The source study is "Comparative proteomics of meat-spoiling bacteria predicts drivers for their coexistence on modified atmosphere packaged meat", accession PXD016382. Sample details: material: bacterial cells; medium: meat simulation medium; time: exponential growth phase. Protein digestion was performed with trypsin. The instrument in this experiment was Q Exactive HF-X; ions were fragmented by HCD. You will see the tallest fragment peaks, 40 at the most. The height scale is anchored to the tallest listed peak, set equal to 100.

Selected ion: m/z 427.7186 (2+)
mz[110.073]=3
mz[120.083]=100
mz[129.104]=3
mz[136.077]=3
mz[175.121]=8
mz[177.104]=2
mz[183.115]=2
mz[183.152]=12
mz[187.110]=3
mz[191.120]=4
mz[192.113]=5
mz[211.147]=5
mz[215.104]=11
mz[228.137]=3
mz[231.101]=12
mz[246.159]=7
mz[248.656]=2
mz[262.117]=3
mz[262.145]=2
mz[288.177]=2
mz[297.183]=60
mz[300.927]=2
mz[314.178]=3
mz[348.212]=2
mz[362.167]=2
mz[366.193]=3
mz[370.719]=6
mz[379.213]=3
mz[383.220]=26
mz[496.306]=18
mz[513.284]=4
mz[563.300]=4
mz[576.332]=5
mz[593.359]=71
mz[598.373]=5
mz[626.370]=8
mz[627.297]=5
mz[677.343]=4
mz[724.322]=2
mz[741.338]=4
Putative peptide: INTM(ox)FGR
How sure: high, 98%
Theoretical neutral mass: 853.4116 Da; Bond coverage: 4 of 6; Precursor neutral mass: 853.423 Da; Stretches of unproven order: T3-M4, F5-G6
Fragment annotation: 120.083 imm(F); 175.121 y1; 228.137 b2; 362.167 y6-H2O²⁺; 379.213 y3; 563.300 y5-CH4SO; 627.297 y5; 677.343 y6-CH4SO; 724.322 y6-NH3; 741.338 y6